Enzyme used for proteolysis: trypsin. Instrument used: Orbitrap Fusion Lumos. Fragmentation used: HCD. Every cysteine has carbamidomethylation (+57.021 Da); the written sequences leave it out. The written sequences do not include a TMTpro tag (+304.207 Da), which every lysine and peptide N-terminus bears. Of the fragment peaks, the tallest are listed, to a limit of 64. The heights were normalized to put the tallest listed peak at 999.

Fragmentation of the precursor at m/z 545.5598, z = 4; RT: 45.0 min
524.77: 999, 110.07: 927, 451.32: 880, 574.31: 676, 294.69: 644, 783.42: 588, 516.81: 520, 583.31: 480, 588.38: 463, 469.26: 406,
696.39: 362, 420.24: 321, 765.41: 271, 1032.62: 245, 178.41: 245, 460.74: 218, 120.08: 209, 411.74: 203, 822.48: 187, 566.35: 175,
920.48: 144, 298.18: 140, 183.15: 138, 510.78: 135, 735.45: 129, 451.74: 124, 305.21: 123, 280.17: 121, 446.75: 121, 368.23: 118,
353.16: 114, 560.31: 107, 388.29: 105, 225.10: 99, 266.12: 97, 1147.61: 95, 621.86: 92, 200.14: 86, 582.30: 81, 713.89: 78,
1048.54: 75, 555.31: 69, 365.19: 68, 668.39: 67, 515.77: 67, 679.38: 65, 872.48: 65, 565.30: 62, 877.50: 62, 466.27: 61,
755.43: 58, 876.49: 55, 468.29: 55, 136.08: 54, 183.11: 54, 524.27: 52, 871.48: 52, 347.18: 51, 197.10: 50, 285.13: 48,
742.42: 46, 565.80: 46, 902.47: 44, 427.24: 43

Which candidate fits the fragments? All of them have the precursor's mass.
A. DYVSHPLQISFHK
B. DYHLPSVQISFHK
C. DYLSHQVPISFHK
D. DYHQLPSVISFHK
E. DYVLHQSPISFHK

It is C, DYLSHQVPISFHK.

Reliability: 99%
Matched peaks: 110.07 is imm. H, 120.08 is imm. F, 136.08 is imm. Y, 197.10 is internal SH-CO, 225.10 is internal SH, 266.12 is internal HQ, 280.17 is internal PIS-H2O, 285.13 is internal FH, 294.69 is y2^2+, 298.18 is internal PIS, 305.21 is whole tag, 353.16 is internal SHQ, 365.19 is internal HQV, 368.23 is y3^2+, 411.74 is y4^2+, 420.24 is b1, 451.32 is y1, 451.74 is b5-H2O^2+, 460.74 is b5^2+, 466.27 is y9^3+, 468.29 is y5^2+, 515.77 is b6-H2O^2+, 516.81 is y6^2+, 524.77 is b6^2+, 555.31 is a2, 565.80 is b7-NH3^2+, 566.35 is y7^2+, 574.31 is b7^2+, 582.30 is internal PISFH, 583.31 is b2, 588.38 is y2, 621.86 is y8-NH3^2+, 668.39 is a3, 679.38 is b9^2+, 696.39 is b3, 713.89 is b10-H2O^2+, 735.45 is y3, 742.42 is y10^2+, 755.43 is a4, 765.41 is b4-H2O, 783.42 is b4, 822.48 is y4, 902.47 is b5-H2O, 920.48 is b5, 1032.62 is y6, 1048.54 is b6, 1147.61 is b7